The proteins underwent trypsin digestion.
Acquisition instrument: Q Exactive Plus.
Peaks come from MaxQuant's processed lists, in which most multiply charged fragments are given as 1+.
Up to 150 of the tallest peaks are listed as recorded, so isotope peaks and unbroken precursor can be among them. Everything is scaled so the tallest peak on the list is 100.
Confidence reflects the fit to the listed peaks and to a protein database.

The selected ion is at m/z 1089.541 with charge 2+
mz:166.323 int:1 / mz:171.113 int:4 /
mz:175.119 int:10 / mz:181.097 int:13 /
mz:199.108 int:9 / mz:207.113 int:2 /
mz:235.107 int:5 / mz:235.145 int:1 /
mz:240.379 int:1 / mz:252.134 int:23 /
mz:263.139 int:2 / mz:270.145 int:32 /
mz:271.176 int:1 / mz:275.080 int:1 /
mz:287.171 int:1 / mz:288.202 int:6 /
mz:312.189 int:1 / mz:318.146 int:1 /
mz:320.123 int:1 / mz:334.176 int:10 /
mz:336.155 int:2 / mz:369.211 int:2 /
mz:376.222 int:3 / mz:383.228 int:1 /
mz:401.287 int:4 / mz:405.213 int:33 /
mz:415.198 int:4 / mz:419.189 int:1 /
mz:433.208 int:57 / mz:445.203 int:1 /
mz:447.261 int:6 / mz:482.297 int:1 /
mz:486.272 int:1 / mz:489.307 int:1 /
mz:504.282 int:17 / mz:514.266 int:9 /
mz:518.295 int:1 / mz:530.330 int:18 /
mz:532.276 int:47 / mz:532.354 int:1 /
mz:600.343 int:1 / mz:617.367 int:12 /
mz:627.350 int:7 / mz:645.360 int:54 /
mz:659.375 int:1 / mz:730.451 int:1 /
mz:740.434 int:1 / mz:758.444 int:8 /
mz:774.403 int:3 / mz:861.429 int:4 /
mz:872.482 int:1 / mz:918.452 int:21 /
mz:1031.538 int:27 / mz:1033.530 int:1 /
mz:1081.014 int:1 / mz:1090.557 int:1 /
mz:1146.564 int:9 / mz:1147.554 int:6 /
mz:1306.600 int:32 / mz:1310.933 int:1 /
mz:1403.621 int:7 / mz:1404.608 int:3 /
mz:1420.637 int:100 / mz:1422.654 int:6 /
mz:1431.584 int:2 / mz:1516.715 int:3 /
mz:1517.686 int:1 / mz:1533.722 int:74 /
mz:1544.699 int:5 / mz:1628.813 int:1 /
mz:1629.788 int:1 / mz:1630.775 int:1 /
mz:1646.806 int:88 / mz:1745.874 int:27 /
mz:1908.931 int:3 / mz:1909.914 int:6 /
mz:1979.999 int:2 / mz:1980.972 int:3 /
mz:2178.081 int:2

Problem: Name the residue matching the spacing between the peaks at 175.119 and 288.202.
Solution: For a gap of 113.083, the match is leucine or isoleucine (L/I), with residue mass 113.084.

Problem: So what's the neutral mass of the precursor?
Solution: Mass (neutral) 2177.067 Da, computed as (m/z − 1.00728) × 2.

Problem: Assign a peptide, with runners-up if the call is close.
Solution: PTAYVLINC[Carbamidomethyl]DLGSEDEIIR - 90%; PTAYVLINC[Carbamidomethyl]DLGSEEDIIR - 5%
More than one sequence is compatible with the scan.

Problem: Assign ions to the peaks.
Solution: 171.113 [a2], 175.119 [y1], 181.097 [b2-H2O], 199.108 [b2], 207.113 [int AY-CO], 235.107 [int AY], 235.145 [int YV-CO], 252.134 [b3-H2O], 263.139 [int YV], 270.145 [b3], 271.176 [y2-NH3], 275.080 [int NC[Carbamidomethyl]], 288.202 [y2], 318.146 [int TAY-H2O], 334.176 [int AYV], 336.155 [int TAY], 376.222 [int YVL], 401.287 [y3], 405.213 [a4], 415.198 [b4-H2O], 433.208 [b4], 447.261 [int AYVL], 489.307 [int YVLI], 504.282 [a5], 514.266 [b5-H2O], 530.330 [y4], 532.276 [b5], 617.367 [a6], 627.350 [b6-H2O], 645.360 [b6], 730.451 [a7], 740.434 [b7-H2O], 758.444 [b7], 774.403 [y6], 861.429 [y7], 872.482 [b8], 918.452 [y8], 1031.538 [y9], 1146.564 [y10], 1147.554 [b10], 1306.600 [y11], 1403.621 [y12-NH3], 1420.637 [y12], 1533.722 [b14], 1629.788 [y14-NH3], 1646.806 [y14], 1745.874 [y15], 1908.931 [y16], 2178.081 [precursor]

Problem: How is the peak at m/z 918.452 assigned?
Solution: m/z 918.452 = y8; the last 8 residues (GSEDEIIR), charge 1+.

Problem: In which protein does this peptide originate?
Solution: Putative transcriptional regulator, AsnC family (NVIE_007740, A0A060HHF4), residues 2 to 20.

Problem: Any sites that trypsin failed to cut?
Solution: Zero missed sites.

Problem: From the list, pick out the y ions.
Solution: y1, y2, y3, y4, y6, y7, y8, y9, y10, y11, y12, y14, y15 and y16.